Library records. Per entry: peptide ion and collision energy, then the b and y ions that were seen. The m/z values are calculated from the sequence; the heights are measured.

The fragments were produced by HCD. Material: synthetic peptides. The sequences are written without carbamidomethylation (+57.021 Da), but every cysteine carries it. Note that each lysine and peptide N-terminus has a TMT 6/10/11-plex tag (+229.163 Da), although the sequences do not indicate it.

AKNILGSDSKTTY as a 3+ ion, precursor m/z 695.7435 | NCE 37
182.081 / 2 "y1"
283.129 / 4 "y2"
301.207 / 15 "b1"
329.736 / 14 "b2^2+"
386.758 / 87 "b3^2+"
443.300 / 100 "b4^2+"
499.842 / 55 "b5^2+"
528.352 / 23 "b6^2+"
571.869 / 7 "b7^2+"
629.382 / 50 "b8^2+"
658.465 / 5 "b2"
672.898 / 9 "b9^2+"
741.434 / 9 "y4"
772.508 / 14 "b3"
828.466 / 39 "y5"
851.527 / 3 "b10^2+"
893.012 / 2 "y12^2+"
943.493 / 9 "y6"
998.676 / 7 "b5"
1030.525 / 6 "y7"
1087.547 / 36 "y8"
1200.631 / 17 "y9"
1257.757 / 6 "b8"
1313.715 / 3 "y10"
1427.758 / 2 "y11"

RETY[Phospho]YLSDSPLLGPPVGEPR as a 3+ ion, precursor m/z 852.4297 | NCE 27
175.119 / 3 "y1"
272.172 / 18 "y2"
376.208 / 24 "y7^2+"
458.236 / 5 "y4"
461.261 / 2 "y9^2+"
511.731 / 6 "b5^2+"
566.330 / 28 "y11^2+"
568.273 / 12 "b6^2+"
611.789 / 5 "b7^2+"
654.357 / 10 "y6"
669.302 / 46 "b8^2+"
712.818 / 50 "b9^2+"
751.410 / 58 "y7"
761.345 / 15 "b10^2+"
808.431 / 100 "y8"
817.887 / 83 "b11^2+"
874.429 / 66 "b12^2+"
902.940 / 63 "b13^2+"
921.515 / 27 "y9"
1034.599 / 9 "y10"
1049.527 / 5 "b16^2+"
1131.652 / 21 "y11"
1135.539 / 4 "b6"
1142.559 / 8 "b18^2+"
1218.684 / 10 "y12"
1333.711 / 3 "y13"
1337.598 / 6 "b8"
1420.743 / 5 "y14"
1424.630 / 8 "b9"
1747.851 / 2 "b12"
1804.872 / 3 "b13"

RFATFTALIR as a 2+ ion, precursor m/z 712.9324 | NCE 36
175.119 / 100 "y1"
288.203 / 8 "y2"
386.271 / 31 "b1"
401.287 / 4 "y3"
472.324 / 4 "y4"
477.274 / 17 "b6^2+"
512.792 / 65 "b7^2+"
533.340 / 5 "b2"
569.335 / 56 "b8^2+"
604.377 / 3 "b3"
625.877 / 25 "b9^2+"
720.440 / 4 "y6"
821.488 / 8 "y7"
852.493 / 3 "b5"
892.525 / 17 "y8"
953.541 / 7 "b6"
1024.578 / 30 "b7"
1039.594 / 61 "y9"
1137.662 / 46 "b8"
1250.746 / 44 "b9"

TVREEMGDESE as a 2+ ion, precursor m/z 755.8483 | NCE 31
148.060 / 4 "y1"
235.092 / 12 "y2"
331.218 / 3 "b1"
422.740 / 9 "b5^2+"
488.260 / 3 "b6^2+"
516.771 / 2 "b7^2+"
574.284 / 100 "b8^2+"
586.387 / 1 "b3"
638.806 / 38 "b9^2+"
667.224 / 1 "y6"
682.322 / 26 "b10^2+"
844.473 / 2 "b5"
975.513 / 1 "b6"
1081.410 / 2 "y9"
1147.562 / 2 "b8"
1276.604 / 2 "b9"

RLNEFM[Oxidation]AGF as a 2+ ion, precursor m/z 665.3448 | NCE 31
166.086 / 36 "y1"
223.108 / 37 "y2"
294.145 / 10 "y3"
371.724 / 35 "b4^2+"
386.271 / 8 "b1"
441.180 / 3 "y4"
445.258 / 43 "b5^2+"
499.355 / 4 "b2"
518.776 / 100 "b6^2+"
554.295 / 40 "b7^2+"
582.805 / 53 "b8^2+"
588.249 / 3 "y5"
613.398 / 9 "b3"
742.441 / 29 "b4"
889.509 / 31 "b5"
1036.545 / 20 "b6"
1107.582 / 15 "b7"
1164.603 / 5 "b8"

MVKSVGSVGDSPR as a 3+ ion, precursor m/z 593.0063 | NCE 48
175.119 / 71 "y1"
272.172 / 26 "y2"
359.204 / 100 "y3"
361.211 / 55 "b1"
409.272 / 13 "b3^2+"
452.788 / 17 "b4^2+"
460.279 / 23 "b2"
474.231 / 3 "y4"
502.322 / 8 "b5^2+"
530.833 / 21 "b6^2+"
531.252 / 5 "y5"
574.349 / 18 "b7^2+"
630.321 / 2 "y6"
652.394 / 3 "b9^2+"
709.908 / 9 "b10^2+"
717.353 / 3 "y7"
774.374 / 10 "y8"
817.537 / 2 "b3"
873.442 / 4 "y9"
904.569 / 1 "b4"
960.474 / 6 "y10"

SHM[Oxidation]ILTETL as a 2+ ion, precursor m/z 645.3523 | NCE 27
233.150 / 40 "y2"
357.694 / 70 "b4^2+"
414.236 / 70 "b5^2+"
464.760 / 50 "b6^2+"
529.281 / 100 "b7^2+"
579.805 / 90 "b8^2+"
601.297 / 10 "b3"
714.381 / 30 "b4"
827.465 / 60 "b5"
928.512 / 20 "b6"
1057.555 / 20 "b7"

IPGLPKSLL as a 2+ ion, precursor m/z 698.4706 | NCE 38
343.254 / 100 "b1"
393.768 / 2 "y5^2+"
440.307 / 1 "b2"
497.328 / 3 "b3"
527.347 / 7 "y8^2+"
532.865 / 2 "b6^2+"
576.381 / 3 "b7^2+"
610.413 / 5 "b4"
632.923 / 3 "b8^2+"
786.529 / 21 "y5"
899.613 / 2 "y6"
956.634 / 2 "y7"
1053.687 / 38 "y8"

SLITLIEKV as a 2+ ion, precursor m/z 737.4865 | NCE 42
317.202 / 81 "b1"
430.286 / 100 "b2"
475.344 / 51 "y2"
543.370 / 63 "b3"
604.387 / 54 "y3"
644.418 / 78 "b4"
678.947 / 20 "b8^2+"
717.471 / 42 "y4"
757.502 / 47 "b5"
830.555 / 23 "y5"
870.586 / 27 "b6"
931.603 / 38 "y6"
999.629 / 17 "b7"
1044.687 / 14 "y7"

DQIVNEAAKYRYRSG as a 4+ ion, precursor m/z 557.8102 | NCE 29
434.249 / 100 "y9^3+"
473.256 / 67 "b2"
586.340 / 67 "b3"
772.413 / 33 "y11^2+"

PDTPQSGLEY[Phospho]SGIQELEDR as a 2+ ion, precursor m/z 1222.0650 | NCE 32
175.119 / 44 "y1"
290.146 / 14 "y2"
419.188 / 10 "y3"
442.250 / 100 "b2"
532.273 / 13 "y4"
543.298 / 43 "b3"
640.350 / 4 "b4"
768.409 / 18 "b5"
789.374 / 4 "y6"
855.441 / 9 "b6"
912.462 / 6 "b7"
959.479 / 6 "y8"
1025.547 / 9 "b8"
1046.511 / 5 "y9"
1154.589 / 12 "b9"
1289.541 / 10 "y10"
1654.756 / 5 "b13"
1675.721 / 5 "y14"
1900.832 / 13 "y16"

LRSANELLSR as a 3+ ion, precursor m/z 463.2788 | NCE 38
175.119 / 43 "y1"
250.181 / 16 "b2^2+"
262.151 / 23 "y2"
293.697 / 6 "b3^2+"
329.216 / 2 "b4^2+"
343.254 / 8 "b1"
375.235 / 49 "y3"
386.237 / 13 "b5^2+"
450.759 / 100 "b6^2+"
488.319 / 36 "y4"
507.301 / 52 "b7^2+"
523.291 / 2 "y9^2+"
563.843 / 23 "b8^2+"
607.359 / 15 "b9^2+"
617.362 / 42 "y5"
657.424 / 3 "b4"
731.405 / 9 "y6"
771.467 / 1 "b5"
802.442 / 6 "y7"
889.474 / 7 "y8"
900.510 / 7 "b6"
1013.594 / 5 "b7"

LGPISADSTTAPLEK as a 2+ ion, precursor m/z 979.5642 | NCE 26
343.254 / 68 "b1"
376.276 / 70 "y1"
400.276 / 36 "b2"
497.328 / 2 "b3"
505.318 / 21 "y2"
610.413 / 34 "b4"
618.402 / 2 "y3"
697.445 / 18 "b5"
715.455 / 100 "y4"
768.482 / 16 "b6"
779.930 / 5 "y13^2+"
786.492 / 24 "y5"
808.441 / 14 "y14^2+"
883.509 / 75 "b7"
887.540 / 14 "y6"
988.588 / 6 "y7"
1071.588 / 7 "b9"
1075.620 / 46 "y8"
1172.636 / 9 "b10"
1190.647 / 10 "y9"
1243.673 / 27 "b11"
1261.684 / 7 "y10"
1348.716 / 11 "y11"
1453.810 / 4 "b13"
1558.853 / 7 "y13"
1582.853 / 9 "b14"
1615.874 / 13 "y14"